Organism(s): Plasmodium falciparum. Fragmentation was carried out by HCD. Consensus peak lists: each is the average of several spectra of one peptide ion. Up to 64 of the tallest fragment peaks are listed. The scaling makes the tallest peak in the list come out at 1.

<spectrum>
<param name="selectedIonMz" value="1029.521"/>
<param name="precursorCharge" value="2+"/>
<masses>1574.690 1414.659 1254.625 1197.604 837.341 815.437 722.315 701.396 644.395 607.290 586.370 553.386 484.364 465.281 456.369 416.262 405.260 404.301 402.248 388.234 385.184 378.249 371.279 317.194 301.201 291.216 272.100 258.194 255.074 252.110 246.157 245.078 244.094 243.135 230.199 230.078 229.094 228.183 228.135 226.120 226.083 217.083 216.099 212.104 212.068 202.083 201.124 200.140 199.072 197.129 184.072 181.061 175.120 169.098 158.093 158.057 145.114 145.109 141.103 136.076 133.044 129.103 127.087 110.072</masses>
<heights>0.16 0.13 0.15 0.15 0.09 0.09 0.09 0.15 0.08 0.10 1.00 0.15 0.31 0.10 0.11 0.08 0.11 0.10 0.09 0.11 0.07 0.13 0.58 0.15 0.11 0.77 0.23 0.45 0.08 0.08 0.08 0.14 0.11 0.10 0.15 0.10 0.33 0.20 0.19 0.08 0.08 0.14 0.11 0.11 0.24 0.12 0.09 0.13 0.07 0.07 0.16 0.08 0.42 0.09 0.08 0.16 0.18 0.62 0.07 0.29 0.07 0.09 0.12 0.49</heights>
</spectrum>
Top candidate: (itraq4)-ILIC(cam)C(cam)GPGNNGGDGLVAAR
Probability: 99%
Other possibilities: nothing close
Molecular formula: C82[13C]3H144N27[15N]O27S2
Cleavages seen: 13 of 18
Taxon: Plasmodium falciparum
Fragment assignments: 133.044 [imm(C(cam))], 145.109 [whole tag], 158.093 [y1-NH3], 175.120 [y1], 212.104 [int. GPG], 229.094 [int. NGG], 230.078 [int. GGD], 230.199 [a1], 246.157 [y2], 258.194 [b1], 317.194 [y3], 371.279 [b2], 416.262 [y4], 456.369 [a3], 484.364 [b3], 586.370 [y6], 644.395 [b4], 701.396 [y7], 815.437 [y9], 1197.604 [y13], 1254.625 [y14], 1414.659 [y15], 1574.690 [y16]